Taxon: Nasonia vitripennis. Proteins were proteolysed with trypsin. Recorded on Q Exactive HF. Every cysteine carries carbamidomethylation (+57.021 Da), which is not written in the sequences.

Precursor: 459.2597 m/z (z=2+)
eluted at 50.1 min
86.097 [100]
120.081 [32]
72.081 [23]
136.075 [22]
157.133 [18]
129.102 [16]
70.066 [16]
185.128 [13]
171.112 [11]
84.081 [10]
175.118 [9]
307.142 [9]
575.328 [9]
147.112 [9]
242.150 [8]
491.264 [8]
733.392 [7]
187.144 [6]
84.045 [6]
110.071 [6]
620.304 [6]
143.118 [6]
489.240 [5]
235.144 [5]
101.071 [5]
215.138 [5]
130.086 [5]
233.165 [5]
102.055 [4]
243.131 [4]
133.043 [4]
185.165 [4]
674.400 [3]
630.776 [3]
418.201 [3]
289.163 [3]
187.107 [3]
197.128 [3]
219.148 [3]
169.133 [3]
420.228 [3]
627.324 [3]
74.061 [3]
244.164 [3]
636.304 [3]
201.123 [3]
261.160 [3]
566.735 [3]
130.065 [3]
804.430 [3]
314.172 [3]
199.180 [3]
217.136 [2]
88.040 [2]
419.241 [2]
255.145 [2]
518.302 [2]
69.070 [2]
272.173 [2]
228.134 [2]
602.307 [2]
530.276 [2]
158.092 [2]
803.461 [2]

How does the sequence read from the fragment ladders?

The precursor has m/z 459.2597 and charge 2+, which gives a neutral mass of 916.505 Da.

y series, reading in from the C-terminus, initial value water plus a proton (19.018):
y1 147.112: +128.094 = K
y2 307.142: +160.030 = C(+57.02)
y3 420.228: +113.086 = L/I
y4 491.264: +71.036 = A
y5 620.304: +129.040 = E
y6 733.392: +113.088 = L/I
y7 804.430: +71.038 = A
The gap from the last y ion to the whole peptide (MH+) is 113.08, which corresponds to L/I

The peptide LALEALCK is the match, with a theoretical mass of 916.505 Da. The masses do not tell L from I, so that choice is not read from the ladders.

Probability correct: 99%
Labelled peaks: imm(E-H2O) = 84.05, imm(K-NH3) = 84.08, imm(L/I) = 86.10, imm(E) = 102.06, y1-H2O = 129.10, y1-NH3 = 130.09, imm(C(cam)) = 133.04, y1 = 147.11, a2 = 157.13, b2 = 185.13, y2 = 307.14, int. ALE = 314.17, y3 = 420.23, y4 = 491.26, y5 = 620.30, y6 = 733.39, y7 = 804.43